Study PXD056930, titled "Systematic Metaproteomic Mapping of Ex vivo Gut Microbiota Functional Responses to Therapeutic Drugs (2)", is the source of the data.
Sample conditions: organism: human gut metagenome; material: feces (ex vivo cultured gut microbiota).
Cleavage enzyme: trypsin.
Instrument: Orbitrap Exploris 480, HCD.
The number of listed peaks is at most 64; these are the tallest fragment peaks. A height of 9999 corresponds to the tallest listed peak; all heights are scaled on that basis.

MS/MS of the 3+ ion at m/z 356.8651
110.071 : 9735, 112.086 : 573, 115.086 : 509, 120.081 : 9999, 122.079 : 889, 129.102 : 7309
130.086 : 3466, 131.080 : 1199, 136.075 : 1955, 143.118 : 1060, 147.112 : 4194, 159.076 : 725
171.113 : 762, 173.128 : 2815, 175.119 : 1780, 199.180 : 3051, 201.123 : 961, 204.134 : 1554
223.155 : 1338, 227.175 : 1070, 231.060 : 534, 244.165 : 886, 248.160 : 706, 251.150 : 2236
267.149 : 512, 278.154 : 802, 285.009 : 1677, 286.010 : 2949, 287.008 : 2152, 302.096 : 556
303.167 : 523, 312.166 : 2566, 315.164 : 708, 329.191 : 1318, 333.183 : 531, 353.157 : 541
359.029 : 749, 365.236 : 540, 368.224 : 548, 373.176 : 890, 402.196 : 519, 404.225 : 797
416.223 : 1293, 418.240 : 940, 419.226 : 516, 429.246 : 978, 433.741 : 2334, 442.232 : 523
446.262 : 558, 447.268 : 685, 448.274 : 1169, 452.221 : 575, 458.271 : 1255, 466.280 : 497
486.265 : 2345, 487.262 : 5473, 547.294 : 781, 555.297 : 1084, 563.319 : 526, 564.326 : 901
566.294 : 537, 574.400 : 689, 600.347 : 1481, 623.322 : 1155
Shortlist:
1) RDTLHLEGK [high, 99%]
Monoisotopic mass: 1067.5724 Da
Mass error: +1.0 ppm
Cleavages seen: 6 of 8
Termini: one end was not made by the enzyme
Residues whose order the peaks leave open: R1-T3
Annotated peaks: 110.071 (immonium H), 112.086 (immonium R-NH3), 129.102 (y1-H2O), 130.086 (y1-NH3), 147.112 (y1), 204.134 (y2), 312.166 (b5^2), 315.164 (y3-H2O), 333.183 (y3), 373.176 (b3), 446.262 (y4), 458.271 (a4), 486.265 (b4), 566.294 (y5-NH3), 623.322 (b5)